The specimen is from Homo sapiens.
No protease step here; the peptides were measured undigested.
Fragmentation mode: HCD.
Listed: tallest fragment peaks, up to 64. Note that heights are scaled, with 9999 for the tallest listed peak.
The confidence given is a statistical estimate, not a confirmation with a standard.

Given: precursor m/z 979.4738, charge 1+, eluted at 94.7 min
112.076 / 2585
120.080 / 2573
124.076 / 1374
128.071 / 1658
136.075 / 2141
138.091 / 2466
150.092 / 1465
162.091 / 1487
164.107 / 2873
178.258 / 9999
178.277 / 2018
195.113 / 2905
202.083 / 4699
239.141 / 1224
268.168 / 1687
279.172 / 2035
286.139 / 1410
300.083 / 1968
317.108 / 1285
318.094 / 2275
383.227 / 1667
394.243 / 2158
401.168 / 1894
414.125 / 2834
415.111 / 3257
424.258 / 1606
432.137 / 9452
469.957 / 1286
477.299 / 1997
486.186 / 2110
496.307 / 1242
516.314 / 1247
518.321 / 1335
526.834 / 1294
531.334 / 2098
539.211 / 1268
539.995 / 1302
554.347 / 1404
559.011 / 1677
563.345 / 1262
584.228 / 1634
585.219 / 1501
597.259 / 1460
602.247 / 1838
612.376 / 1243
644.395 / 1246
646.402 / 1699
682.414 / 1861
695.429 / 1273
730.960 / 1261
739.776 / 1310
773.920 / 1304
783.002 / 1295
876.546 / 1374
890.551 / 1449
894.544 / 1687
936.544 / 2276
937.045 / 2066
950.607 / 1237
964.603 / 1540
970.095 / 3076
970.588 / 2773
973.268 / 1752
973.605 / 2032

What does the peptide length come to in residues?
It has 9 residues.

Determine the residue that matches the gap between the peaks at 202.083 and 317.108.
The distance between the peaks is 115.025, which fits the residue mass of aspartate (D), 115.027.

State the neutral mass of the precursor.
In daltons, 978.467, from (m/z − 1.00728) × 1.

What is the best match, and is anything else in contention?
NSDDIGVFL 0.99

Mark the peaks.
* 120.080 = imm. F
* 202.083 = b_2
* 279.172 = y_2
* 286.139 = int DIG
* 300.083 = int SDD-H2O
* 317.108 = b_3
* 318.094 = int SDD
* 401.168 = int DDIG
* 414.125 = b_4-H2O
* 415.111 = b_4-NH3
* 432.137 = b_4
* 584.228 = b_6-H2O
* 585.219 = b_6-NH3
* 602.247 = b_6

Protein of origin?
Recombining binding protein suppressor of hairless (RBPJ, Q06330), residues 149 to 157.

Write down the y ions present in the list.
y2.

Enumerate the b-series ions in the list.
b2, b3, b4 and b6.

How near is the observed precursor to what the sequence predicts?
Calculation gives m/z 979.4731, hence an error of +0.7 ppm.